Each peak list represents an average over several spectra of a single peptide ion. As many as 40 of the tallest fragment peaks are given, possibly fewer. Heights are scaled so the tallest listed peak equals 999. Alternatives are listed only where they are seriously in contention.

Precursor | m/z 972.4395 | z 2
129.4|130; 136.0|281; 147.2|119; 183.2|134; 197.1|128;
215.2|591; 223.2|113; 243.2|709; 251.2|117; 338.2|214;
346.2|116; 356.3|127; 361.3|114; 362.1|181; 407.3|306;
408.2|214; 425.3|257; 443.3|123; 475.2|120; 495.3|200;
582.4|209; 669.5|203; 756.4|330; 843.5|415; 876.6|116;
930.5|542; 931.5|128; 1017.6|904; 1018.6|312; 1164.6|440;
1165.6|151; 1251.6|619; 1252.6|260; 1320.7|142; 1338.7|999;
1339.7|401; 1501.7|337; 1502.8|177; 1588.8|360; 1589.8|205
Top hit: ELLSYSSFSSSSSSSSSSK (99%)
PTMs: none; Chemical formula: C80H126N20O36; Theoretical neutral mass: 1942.8644 Da; Intensity explained: 85%; Bonds covered: 14 of 18
Annotated peaks: 147.2 = y1 | 495.3 = y5 | 582.4 = y6 | 669.5 = y7 | 756.4 = y8 | 843.5 = y9 | 930.5 = y10 | 1017.6 = y11 | 1164.6 = y12 | 1251.6 = y13 | 1338.7 = y14 | 1501.7 = y15 | 1588.8 = y16 | 243.2 = b2 | 356.3 = b3 | 443.3 = b4 | 1320.7 = y14-H2O | 338.2 = b3-H2O | 425.3 = b4-H2O | 215.2 = a2 | 136.0 = Y immonium | 931.5 = y10 M+1 | 1018.6 = y11 M+1 | 1165.6 = y12 M+1 | 1252.6 = y13 M+1 | 1339.7 = y14 M+1 | 1502.8 = y15 M+1 | 1589.8 = y16 M+1

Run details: The sample originates from Zea mays. Fragmentation used: HCD. Fragment masses are of low resolution, good to about 0.5 m/z.